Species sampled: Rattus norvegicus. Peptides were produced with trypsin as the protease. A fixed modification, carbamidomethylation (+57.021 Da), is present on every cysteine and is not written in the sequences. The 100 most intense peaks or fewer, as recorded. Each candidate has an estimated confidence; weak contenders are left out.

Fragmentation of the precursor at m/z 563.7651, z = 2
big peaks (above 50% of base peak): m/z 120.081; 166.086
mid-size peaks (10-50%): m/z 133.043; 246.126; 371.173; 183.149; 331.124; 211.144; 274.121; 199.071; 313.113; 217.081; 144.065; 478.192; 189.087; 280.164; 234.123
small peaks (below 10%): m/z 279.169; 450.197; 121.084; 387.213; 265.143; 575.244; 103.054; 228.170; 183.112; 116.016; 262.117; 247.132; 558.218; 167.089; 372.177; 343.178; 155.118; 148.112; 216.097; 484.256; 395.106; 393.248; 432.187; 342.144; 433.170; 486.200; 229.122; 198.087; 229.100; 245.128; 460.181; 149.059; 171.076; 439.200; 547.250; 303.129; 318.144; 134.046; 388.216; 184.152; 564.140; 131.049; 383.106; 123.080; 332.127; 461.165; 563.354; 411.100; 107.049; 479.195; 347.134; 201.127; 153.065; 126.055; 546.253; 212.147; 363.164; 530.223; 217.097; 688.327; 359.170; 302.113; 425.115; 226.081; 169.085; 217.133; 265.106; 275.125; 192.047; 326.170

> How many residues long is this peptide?
Length: 9 residues.

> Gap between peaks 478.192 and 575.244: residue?
The step is 97.052; proline (P) has residue mass 97.053 and matches it.

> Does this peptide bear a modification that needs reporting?
Nope.

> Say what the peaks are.
166.09 [y1] | 279.17 [y2] | 439.20 [y3] | 217.08 [b2] | 331.12 [b3] | 478.19 [b4] | 575.24 [b5] | 688.33 [b6] | 199.07 [b2-H2O] | 313.11 [b3-H2O] | 460.18 [b4-H2O] | 461.17 [b4-NH3] | 558.22 [b5-NH3] | 189.09 [a2] | 303.13 [a3] | 450.20 [a4] | 547.25 [a5] | 183.15 [int PI-CO] | 198.09 [int TN-H2O] | 211.14 [int PI] | 216.10 [int TN] | 217.13 [int FP-CO] | 234.12 [int NF-CO] | 245.13 [int FP] | 246.13 [int IC-CO] | 262.12 [int NF] | 274.12 [int IC] | 359.17 [int NFP] | 363.16 [int TNF] | 371.17 [int PIC] | 484.26 [int PICL] | 120.08 [imm(F)] | 133.04 [imm(C(cam))] | 121.08 [imm(F) 13C] | 134.05 [imm(C(cam)) 13C] | 167.09 [y1 13C] | 184.15 [int PI-CO 13C] | 212.15 [int PI 13C] | 247.13 [int IC-CO 13C] | 275.13 [int IC 13C] | 332.13 [b3 13C] | 372.18 [int PIC 13C] | 479.20 [b4 13C]

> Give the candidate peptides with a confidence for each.
DTNFPICLF (prob. 99%)

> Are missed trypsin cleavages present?
Zero missed sites.

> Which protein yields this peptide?
Hepcidin (Hamp, Q99MH3), residues 60 to 68.